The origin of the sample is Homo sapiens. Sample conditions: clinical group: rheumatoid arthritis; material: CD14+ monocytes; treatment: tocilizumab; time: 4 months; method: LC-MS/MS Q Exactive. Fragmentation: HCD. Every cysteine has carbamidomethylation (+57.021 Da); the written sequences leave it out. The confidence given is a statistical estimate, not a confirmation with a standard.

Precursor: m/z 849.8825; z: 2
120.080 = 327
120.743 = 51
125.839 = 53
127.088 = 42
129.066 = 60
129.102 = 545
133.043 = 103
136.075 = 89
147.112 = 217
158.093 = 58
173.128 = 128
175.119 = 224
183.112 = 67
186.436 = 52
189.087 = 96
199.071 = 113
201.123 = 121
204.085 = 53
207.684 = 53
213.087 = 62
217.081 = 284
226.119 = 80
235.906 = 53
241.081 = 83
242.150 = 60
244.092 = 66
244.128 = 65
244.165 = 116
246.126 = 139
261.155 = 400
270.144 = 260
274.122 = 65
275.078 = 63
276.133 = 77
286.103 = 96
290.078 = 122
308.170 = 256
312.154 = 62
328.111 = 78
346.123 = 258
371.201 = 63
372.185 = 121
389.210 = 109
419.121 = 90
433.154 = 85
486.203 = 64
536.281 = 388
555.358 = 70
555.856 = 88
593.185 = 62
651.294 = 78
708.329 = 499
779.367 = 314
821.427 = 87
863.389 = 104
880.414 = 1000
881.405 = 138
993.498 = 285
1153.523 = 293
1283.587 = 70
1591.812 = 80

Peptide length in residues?
It contains 15 residues.

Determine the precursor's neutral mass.
Applying (m/z − 1.00728) × 2 yields 1697.750 Da.

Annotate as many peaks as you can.
y(8) 880.414, y(1)-H2O 129.102, y(6) 708.329, y(2) 261.155, y(4) 536.281, imm(F) 120.080, y(7) 779.367, y(10) 1153.523, y(9) 993.498, internal SE 217.081, b(3)-H2O 270.144, internal SEE 346.123, y(1) 147.112, internal CI-CO 246.126, a(2) 173.128, internal EC 290.078, y(3)-NH3 372.185, b(2) 201.123, internal SE-H2O 199.071, y(3) 389.210, y(8)-NH3 863.389, imm(C(cam)) 133.043, internal SE-CO 189.087, internal EEC 419.121, internal SSEE 433.154, internal SEE-H2O 328.111, internal FQ 276.133, b(2)-H2O 183.112, internal AGD 244.092, y(2)-NH3 244.128, internal CI 274.122, y(3)-H2O 371.201, internal AG 129.066

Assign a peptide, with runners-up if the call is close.
LSSEECITAGDFQNK
Posterior probability: 99%

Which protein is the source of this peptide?
Nuclear protein localization protein 4 homolog (NPLOC4, Q8TAT6), residues 336 to 350.

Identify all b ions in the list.
b2.